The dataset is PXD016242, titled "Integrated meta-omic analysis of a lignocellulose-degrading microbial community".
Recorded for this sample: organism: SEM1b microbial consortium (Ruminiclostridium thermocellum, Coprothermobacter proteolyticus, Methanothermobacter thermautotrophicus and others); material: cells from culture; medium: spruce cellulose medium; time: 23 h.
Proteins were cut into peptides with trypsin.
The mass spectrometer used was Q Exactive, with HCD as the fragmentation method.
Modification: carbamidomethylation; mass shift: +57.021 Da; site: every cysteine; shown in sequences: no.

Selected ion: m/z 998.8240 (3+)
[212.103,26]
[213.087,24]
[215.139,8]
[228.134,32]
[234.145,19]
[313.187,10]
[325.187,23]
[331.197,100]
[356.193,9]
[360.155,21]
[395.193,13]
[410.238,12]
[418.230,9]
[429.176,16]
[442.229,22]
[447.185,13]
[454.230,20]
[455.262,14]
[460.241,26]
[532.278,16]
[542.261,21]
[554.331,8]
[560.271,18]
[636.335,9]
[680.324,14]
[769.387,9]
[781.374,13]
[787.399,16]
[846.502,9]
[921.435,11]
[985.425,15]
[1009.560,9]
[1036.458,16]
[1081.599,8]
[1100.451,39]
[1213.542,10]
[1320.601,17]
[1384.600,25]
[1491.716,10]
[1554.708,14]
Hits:
* NLPDFSLPNLESLGLGNIDGM[Oxidation]TGYEPSK: 0.90
Formula: C131H204N32O46S
Precursor error: +5.8 ppm
Bonds covered: 13 of 27
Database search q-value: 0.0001
Taxon: Acetivibrio thermocellus
Observed mass: 2993.450 Da
Order not shown by the fragments: N1-L2, D4-L7, P8-L13, G14-L15, G16-N17, G20-M21, G23-Y24, S27-K28
Explained peaks: y2 234.145, y3 331.197, y4 460.241, y6 680.324, y7 781.374, y9 985.425, y10 1100.451, y11 1213.542, y13 1384.600, y15 1554.708, b2 228.134, b3 325.187, b7 787.399, y3-18 313.187, y4-18 442.229, y9-64 921.435, y10-64 1036.458, y13-64 1320.601, b7-18 769.387, int PN 212.103, int PD 213.087, int PDF 360.155, int PDFS 447.185, int PNLE 454.230, int PDFSL 560.271